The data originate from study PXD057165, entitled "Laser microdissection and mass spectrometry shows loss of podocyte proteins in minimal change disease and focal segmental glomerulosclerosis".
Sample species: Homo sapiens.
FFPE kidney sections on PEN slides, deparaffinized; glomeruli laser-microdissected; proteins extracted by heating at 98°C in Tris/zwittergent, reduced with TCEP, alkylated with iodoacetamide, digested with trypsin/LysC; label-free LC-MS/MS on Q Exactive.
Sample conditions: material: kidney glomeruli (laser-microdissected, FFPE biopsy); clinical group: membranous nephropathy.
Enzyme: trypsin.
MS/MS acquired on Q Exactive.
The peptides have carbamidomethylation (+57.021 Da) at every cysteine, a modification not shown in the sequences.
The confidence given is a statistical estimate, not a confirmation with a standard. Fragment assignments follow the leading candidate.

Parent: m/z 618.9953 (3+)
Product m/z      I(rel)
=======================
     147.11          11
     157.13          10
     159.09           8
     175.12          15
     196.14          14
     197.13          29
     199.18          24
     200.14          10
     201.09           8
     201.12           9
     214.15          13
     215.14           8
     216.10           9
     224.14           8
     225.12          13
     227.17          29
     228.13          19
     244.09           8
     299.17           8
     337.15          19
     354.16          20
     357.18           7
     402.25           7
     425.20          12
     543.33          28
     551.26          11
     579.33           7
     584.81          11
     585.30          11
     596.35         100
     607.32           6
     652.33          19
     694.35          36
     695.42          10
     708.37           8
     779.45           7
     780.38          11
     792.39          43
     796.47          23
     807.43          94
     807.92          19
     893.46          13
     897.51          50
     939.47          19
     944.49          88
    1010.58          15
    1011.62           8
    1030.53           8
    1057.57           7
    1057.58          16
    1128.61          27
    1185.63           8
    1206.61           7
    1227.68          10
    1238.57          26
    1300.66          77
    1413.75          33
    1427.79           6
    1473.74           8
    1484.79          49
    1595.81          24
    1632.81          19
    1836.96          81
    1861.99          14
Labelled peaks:
| m/z | ion |
|---|---|
| 175.12 | y1 |
| 402.25 | y3 |
| 694.35 | y5 |
| 807.43 | y6 |
| 944.49 | y7 |
| 1057.58 | y8 |
| 1185.63 | y9 |
| 1300.66 | y10 |
| 1413.75 | y11 |
| 1484.79 | y12 |
| 584.81 | y9-17^2 |
| 1595.81 | y13-18 |
| 224.14 | b2-18 |
| 225.12 | b2-17 |
| 354.16 | b3-17 |
| 425.20 | b4-17 |
| 652.33 | b6-18 |
| 780.38 | b7-18 |
| 893.46 | b8-18 |
| 1030.53 | b9-18 |
| 214.15 | a2 |
| 200.14 | int. AK[+27.9949]-28 |
| 201.09 | int. EA |
| 216.10 | int. DQ-28 |
| 228.13 | int. AK[+27.9949] |
| 244.09 | int. DQ |
| 357.18 | int. IDQ |
Top candidate: QLEAIDQLHLEYAK[+27.9949]R
ID confidence: high
Could also be: nothing close
Modified residues: formylation on K14
Chemical formula: C82H131N23O26
Cleavages seen: 10 of 14
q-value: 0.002
Precursor neutral mass: 1853.964 Da
Order not fixed by the main ion series: Q1-E3, E11-Y12, A13-K14